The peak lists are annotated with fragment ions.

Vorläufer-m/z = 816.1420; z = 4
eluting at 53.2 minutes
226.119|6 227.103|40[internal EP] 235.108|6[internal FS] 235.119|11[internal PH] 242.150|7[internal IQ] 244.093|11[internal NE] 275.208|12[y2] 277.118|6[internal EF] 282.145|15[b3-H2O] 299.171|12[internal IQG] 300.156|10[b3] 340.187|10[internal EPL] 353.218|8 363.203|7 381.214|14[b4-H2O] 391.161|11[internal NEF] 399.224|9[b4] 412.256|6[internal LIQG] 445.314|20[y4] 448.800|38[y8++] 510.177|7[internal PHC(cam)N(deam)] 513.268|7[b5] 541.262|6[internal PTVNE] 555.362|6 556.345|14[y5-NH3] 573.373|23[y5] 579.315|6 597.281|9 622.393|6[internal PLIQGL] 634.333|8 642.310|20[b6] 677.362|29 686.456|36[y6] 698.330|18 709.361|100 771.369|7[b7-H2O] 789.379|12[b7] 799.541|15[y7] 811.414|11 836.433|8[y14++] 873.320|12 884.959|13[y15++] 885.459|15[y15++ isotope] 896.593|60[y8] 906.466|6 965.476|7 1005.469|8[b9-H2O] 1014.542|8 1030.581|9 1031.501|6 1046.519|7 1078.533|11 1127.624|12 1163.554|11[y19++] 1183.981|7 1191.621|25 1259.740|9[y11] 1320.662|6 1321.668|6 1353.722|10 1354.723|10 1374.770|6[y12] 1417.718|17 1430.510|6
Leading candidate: TPTVNEFFSFYC(cam)PHC(cam)N(deam)SFEPLIQGLKK (confident)
Modified residues: carbamidomethylation on C12, carbamidomethylation on C15 and deamidation on N16; Molecular formula: C150H217N35O43S2; Calculated mass: 3260.5311 Da; Error: +2.4 ppm; Bond coverage: 16 of 26; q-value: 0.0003; Protein: Thiol:disulfide interchange protein (dsbA, B6ENZ4); Organism: Aliivibrio salmonicida; Precursor neutral mass: 3260.539 Da

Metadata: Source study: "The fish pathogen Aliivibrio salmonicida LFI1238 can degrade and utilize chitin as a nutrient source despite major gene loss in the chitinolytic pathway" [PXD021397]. Taxonomy: Aliivibrio salmonicida LFI1238. Sample details: strain: LFI1238; medium: minimal medium with 1% beta-chitin as sole carbon source; time: mid-exponential phase. Cleaved with trypsin. Which instrument and fragmentation? Q Exactive and HCD.